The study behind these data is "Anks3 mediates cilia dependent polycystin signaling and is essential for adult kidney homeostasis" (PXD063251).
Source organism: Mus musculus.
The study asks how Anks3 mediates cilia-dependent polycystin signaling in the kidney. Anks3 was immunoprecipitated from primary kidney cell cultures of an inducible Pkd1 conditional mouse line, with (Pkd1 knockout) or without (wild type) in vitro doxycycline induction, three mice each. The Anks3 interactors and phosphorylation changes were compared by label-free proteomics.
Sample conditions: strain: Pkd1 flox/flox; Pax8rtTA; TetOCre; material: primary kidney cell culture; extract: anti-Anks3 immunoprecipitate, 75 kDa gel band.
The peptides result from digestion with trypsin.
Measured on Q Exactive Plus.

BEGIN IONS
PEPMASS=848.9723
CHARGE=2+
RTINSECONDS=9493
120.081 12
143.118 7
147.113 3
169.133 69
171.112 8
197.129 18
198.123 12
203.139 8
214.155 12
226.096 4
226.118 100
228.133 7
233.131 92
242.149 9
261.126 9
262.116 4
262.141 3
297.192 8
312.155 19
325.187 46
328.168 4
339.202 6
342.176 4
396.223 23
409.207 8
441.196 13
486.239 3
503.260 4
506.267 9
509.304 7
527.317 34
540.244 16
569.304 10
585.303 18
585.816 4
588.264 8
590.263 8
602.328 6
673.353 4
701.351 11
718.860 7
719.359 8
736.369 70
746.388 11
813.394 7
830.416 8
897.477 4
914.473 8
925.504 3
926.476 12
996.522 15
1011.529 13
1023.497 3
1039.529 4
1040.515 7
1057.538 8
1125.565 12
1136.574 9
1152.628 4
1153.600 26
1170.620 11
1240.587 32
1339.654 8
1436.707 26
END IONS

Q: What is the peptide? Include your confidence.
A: QIFNVNNLNLPQVAL
Conf.: very strong, 99%

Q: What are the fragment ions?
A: 203.139: y2, 527.317: y5, 242.149: b2, 503.260: b4, 602.328: b5, 830.416: b7, 1057.538: b9, 1170.620: b10, 585.303: b5-NH3, 813.394: b7-NH3, 926.476: b8-NH3, 1039.529: b9-H2O, 1040.515: b9-NH3, 1153.600: b10-NH3, 214.155: a2, 325.187: NLP internal, 339.202: LPQ internal, 342.176: NNL internal, 396.223: PQVA internal, 120.081: immonium F

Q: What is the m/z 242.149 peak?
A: The ion at m/z 242.149 is b2, corresponding to the first 2 residues (QI), charge 1+.

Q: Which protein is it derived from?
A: ATP-dependent RNA helicase DDX18 (Ddx18, Q8K363), residues 587 to 601.